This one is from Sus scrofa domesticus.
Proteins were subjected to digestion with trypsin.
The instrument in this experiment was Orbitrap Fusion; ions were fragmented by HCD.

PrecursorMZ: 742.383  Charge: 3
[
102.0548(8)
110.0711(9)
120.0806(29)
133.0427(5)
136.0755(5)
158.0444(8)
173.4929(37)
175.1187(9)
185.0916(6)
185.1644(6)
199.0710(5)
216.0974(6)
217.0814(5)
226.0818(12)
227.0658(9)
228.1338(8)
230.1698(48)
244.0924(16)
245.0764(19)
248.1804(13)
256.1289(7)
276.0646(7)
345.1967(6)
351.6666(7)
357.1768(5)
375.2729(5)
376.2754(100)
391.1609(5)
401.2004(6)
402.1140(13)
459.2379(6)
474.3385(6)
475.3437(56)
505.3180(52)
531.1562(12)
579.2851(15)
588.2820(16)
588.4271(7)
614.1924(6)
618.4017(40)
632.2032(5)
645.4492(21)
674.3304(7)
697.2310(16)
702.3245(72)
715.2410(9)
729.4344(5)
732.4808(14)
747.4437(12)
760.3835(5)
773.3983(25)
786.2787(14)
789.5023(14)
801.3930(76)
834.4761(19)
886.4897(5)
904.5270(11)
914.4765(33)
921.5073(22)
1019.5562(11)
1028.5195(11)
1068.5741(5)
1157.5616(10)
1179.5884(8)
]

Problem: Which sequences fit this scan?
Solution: [TMT6plex]-DNENVINEFSSELEK[TMT6plex], secure, 99%

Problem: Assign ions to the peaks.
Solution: 102.0548 imm. E, 120.0806 imm. F, 199.0710 internal SE-H2O, 216.0974 internal NE-CO, 217.0814 internal SE, 226.0818 internal NE-H2O, 228.1338 internal IN, 230.1698 intact tag, 244.0924 internal NE, 345.1967 b1+, 357.1768 internal INE, 376.2754 y1+, 391.1609 internal NEF, 459.2379 b2+, 505.3180 y2+, 588.2820 b3+, 618.4017 y3+, 674.3304 a4+, 702.3245 b4+, 729.4344 y4-H2O+, 747.4437 y4+, 773.3983 a5+, 801.3930 b5+, 834.4761 y5+, 914.4765 b6+, 921.5073 y6+, 1028.5195 b7+, 1068.5741 y7+, 1157.5616 b8+

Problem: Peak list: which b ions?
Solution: b1, b2, b3, b4, b5, b6, b7 and b8.

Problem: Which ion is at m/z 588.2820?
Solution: m/z: 588.2820 | Ion: b3+ | Description: the first 3 residues (DNE), charge 1+

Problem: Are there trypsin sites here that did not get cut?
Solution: None present.

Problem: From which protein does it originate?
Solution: Fibrinogen beta chain (A0A8D0Z5X4), residues 168 to 182 (not unique: other genes encoding it, 8).